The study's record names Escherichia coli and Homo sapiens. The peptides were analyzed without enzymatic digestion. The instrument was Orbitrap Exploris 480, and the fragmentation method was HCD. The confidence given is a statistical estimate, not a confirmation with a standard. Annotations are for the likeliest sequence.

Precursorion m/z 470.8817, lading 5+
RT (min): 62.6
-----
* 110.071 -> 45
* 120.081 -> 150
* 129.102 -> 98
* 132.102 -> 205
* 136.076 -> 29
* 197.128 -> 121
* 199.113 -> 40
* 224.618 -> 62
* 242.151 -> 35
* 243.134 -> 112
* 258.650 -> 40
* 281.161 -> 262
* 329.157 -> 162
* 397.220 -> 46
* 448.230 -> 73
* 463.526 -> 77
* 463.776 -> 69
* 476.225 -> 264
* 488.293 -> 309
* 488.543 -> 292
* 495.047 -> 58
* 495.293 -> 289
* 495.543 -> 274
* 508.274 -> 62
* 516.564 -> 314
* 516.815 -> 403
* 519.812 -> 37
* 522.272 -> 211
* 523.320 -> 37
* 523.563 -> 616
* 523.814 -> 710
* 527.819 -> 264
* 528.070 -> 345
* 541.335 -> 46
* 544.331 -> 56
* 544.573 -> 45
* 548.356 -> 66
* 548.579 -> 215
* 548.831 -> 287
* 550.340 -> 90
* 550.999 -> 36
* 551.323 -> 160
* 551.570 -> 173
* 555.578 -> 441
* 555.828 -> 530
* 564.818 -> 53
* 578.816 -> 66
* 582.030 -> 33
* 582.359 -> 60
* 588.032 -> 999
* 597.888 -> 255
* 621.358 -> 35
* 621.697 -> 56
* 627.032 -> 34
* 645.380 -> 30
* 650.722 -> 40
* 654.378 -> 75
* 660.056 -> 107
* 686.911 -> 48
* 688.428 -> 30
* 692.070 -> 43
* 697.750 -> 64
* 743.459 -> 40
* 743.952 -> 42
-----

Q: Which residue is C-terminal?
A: L/I, leucine or isoleucine.

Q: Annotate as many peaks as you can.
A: immonium F at 120.081, y1 at 132.102, y2-H2O at 242.151, y2-NH3 at 243.134, b3 at 329.157, a4 at 448.230, b4 at 476.225, b10 2+ at 522.272, y9 2+ at 548.356, b11 2+ at 578.816, y16 3+ at 588.032, y10 2+ at 597.888, b17 3+ at 627.032, b18 3+ at 660.056, b19 3+ at 697.750

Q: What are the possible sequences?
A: GRDFLPRGSGIVTRRPLVLQL
Est. probability: 99%

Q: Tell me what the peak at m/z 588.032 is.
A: It is y16 3+ at m/z 588.032: the last 16 residues (PRGSGIVTRRPLVLQL), charge 3+.

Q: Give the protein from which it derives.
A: Dynamin-3 (DNM3, Q9UQ16, Homo sapiens), residues 53 to 73; number of other genes with the same peptide: 1.